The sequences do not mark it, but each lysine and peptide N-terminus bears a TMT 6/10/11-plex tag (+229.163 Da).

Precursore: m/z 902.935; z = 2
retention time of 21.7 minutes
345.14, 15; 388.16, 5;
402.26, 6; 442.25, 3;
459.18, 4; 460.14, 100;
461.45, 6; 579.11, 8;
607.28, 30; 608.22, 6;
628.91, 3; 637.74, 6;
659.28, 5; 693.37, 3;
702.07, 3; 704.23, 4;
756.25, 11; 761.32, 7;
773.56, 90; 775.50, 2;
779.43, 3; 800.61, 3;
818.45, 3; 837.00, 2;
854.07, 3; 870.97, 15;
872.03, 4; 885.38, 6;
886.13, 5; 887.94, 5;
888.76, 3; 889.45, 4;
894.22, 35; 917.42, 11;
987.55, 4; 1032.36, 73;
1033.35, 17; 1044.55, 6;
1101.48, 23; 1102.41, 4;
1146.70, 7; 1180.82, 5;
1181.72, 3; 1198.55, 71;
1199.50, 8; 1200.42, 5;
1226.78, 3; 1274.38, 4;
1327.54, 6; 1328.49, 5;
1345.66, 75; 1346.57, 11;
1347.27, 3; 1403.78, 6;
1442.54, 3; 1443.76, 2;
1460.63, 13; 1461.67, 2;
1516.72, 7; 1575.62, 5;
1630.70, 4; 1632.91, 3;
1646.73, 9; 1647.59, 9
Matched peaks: b1 = 345.14, y3 = 402.26, b2-H2O = 442.25, b2 = 460.14, b3 = 607.28, b3 13C = 608.22, y5 = 659.28, b4 = 704.23, y6-NH3 = 756.25, b5 = 761.32, y6 = 773.56, b6 = 818.45, a7 = 889.45, parent-H2O²⁺ = 894.22, b7 = 917.42, y8 = 987.55, b8 = 1032.36, b8 13C = 1033.35, y9 = 1044.55, y10 = 1101.48, y10 13C = 1102.41, y11 = 1198.55, y11 13C = 1199.50, y12-H2O = 1327.54, y12 = 1345.66, y12 13C = 1346.57, y13-H2O = 1442.54, y13 = 1460.63, y13 13C = 1461.67, b12 = 1516.72, b13 = 1630.70
Interpretation: DDFPGGVDNQELNR
Reliability: high
Other possibilities: none
Formula: C73[13C]4H118N21[15N]O28; Theoretical neutral mass: 1803.8590 Da; Matched intensity: 80%; Cleavages seen: 12 of 13; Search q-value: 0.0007; Protein: Chromodomain-helicase-DNA-binding protein 7 (CHD7, Q9P2D1); Species: Homo sapiens; Neutral mass: 1803.855 Da; Order not fixed by the main ion series: Q10-E11

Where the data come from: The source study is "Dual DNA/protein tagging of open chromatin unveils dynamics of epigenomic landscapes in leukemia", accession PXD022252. Biological source: Homo sapiens. Conditions of this sample: material: nuclear lysate; extract: streptavidin enrichment of biotin-tagged chromatin proteins. Enzymatic digestion was performed using trypsin. Acquired on LTQ Orbitrap with CID. Low-resolution MS/MS; allow 0.5 m/z on fragment masses.